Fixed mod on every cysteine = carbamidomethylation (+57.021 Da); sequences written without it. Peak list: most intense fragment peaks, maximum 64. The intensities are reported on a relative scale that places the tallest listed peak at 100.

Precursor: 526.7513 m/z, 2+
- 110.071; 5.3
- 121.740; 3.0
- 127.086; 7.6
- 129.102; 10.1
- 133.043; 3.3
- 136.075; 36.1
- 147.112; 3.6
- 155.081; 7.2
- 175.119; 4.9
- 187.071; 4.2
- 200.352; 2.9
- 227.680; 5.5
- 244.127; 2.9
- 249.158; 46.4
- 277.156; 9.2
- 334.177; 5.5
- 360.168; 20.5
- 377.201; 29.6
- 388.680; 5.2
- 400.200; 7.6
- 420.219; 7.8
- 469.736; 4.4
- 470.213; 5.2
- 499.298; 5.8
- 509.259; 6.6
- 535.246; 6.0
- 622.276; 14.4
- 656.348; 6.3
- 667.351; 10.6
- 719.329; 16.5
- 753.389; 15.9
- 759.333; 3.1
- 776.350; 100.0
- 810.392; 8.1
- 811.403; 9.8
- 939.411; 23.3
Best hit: IYGPSDSASR
Match confidence: 0.99
Formula: C44H69N13O17 | Calculated mass: 1051.4934 Da | Explained intensity: 69% | Bonds covered: 7 of 9 | Species: Homo sapiens | Residues the ladder does not order: S7-S9
Explained peaks: 127.086 (int GP-CO), 136.075 (imm Y), 155.081 (int GP), 175.119 (y1), 249.158 (a2), 277.156 (b2), 334.177 (b3), 360.168 (y7 2+), 388.680 (y8 2+), 420.219 (y4), 470.213 (y9 2+), 535.246 (y5), 622.276 (y6), 719.329 (y7), 759.333 (y8-NH3), 776.350 (y8), 939.411 (y9)

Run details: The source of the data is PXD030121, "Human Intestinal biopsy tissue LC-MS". The sample was sourced from Homo sapiens. The digest was prepared with trypsin. Note that the data were acquired on Orbitrap Exploris 480 with HCD fragmentation.